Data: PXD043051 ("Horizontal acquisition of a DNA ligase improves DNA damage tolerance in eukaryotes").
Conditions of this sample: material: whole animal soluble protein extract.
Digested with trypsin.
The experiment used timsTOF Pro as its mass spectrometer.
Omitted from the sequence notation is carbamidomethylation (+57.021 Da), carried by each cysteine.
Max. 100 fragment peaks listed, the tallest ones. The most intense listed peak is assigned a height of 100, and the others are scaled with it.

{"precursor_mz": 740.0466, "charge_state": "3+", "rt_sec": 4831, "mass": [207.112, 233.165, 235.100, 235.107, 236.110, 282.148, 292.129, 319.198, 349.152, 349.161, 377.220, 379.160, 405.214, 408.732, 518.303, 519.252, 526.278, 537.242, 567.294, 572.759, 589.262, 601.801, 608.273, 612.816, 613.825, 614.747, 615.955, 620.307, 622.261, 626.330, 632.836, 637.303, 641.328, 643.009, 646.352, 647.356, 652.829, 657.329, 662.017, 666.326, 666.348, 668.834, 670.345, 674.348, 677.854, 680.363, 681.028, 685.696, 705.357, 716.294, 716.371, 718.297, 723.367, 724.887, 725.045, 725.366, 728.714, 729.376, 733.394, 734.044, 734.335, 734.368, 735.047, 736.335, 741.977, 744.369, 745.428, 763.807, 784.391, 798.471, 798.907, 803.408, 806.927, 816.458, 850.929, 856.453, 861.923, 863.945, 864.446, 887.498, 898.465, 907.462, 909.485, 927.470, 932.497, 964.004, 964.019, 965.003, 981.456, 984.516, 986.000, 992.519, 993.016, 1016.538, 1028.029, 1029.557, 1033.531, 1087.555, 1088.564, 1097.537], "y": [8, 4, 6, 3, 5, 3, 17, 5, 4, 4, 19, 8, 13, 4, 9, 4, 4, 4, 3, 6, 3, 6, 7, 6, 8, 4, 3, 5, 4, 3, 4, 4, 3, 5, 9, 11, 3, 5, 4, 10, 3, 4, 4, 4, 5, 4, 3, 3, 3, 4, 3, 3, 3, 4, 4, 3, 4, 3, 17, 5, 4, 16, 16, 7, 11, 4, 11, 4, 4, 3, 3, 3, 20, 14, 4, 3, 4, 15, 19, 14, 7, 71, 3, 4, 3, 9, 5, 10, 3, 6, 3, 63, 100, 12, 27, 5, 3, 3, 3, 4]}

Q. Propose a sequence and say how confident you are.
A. YAGLSNFIQHAEAAVQQAATK (confidence 99%)

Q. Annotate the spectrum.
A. 319.198: y3 +ATK; 646.352: y6 +QQA; 745.428: y7 +V; 816.458: y8 +A; 408.732: y8++; 887.498: y9 +A; 1016.538: y10 +E; 612.816: y12++ +HA; 733.394: y14++ +IQ; 806.927: y15++ +F; 863.945: y16++ +N; 907.462: y17++ +S; 964.004: y18++ +L; 643.009: y18+++; 992.519: y19++ +G; 662.017: y19+++; 1028.029: y20++ +A; 685.696: y20+++; 235.107: b2 +YA; 292.129: b3 +G; 405.214: b4 +L; 601.801: b11++; 666.326: b12++ +E; 850.929: b16++; 986.000: b19++ +QAA; 724.887: y14-NH3++; 898.465: y17-H2O++; 589.262: b6-NH3; 736.335: b7-NH3; 207.112: a2; 377.220: a4; 734.044: parent-H2O+++; 734.368: parent-NH3+++; 349.152: int. SNF; 526.278: int. FIQH; 864.446: y16++ iso1; 993.016: y19++ iso1